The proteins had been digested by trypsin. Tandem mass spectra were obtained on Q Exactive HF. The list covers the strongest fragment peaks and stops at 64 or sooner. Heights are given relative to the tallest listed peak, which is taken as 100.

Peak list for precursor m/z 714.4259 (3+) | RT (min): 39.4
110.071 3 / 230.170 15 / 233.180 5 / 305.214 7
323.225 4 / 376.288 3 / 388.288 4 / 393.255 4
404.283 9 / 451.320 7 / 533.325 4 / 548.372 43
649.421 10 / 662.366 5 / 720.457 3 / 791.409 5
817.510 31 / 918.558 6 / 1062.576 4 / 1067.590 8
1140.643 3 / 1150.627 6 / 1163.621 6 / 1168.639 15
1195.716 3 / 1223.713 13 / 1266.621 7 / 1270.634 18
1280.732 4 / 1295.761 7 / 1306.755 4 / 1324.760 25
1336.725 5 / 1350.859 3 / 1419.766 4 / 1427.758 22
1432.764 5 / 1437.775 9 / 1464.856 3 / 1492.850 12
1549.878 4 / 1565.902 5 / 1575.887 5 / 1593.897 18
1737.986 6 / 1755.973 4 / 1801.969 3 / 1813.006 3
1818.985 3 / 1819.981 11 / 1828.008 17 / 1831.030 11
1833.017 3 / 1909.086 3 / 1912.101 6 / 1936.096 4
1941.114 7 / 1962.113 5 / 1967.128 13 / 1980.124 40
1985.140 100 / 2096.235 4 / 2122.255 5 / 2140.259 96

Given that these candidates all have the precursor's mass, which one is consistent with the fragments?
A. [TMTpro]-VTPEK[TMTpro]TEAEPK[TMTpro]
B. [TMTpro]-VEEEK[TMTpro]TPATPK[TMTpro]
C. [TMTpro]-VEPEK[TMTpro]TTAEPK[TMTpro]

B
Match counts for b and y ions: 6 for A, 16 for B and 7 for C.

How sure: 99%
Fragment assignments: whole tag 305.214, a_1 376.288, b_1 404.283, y_1 451.320, b_2 533.325, y_2 548.372, y_3 649.421, b_3 662.366, y_4 720.457, b_4 791.409, y_5 817.510, y_6 918.558, a_5 1195.716, b_5 1223.713, b_6-H2O 1306.755, b_6 1324.760, y_7 1350.859, a_8 1464.856, b_8 1492.850, a_9 1565.902, b_9-H2O 1575.887, b_9 1593.897, y_10 1737.986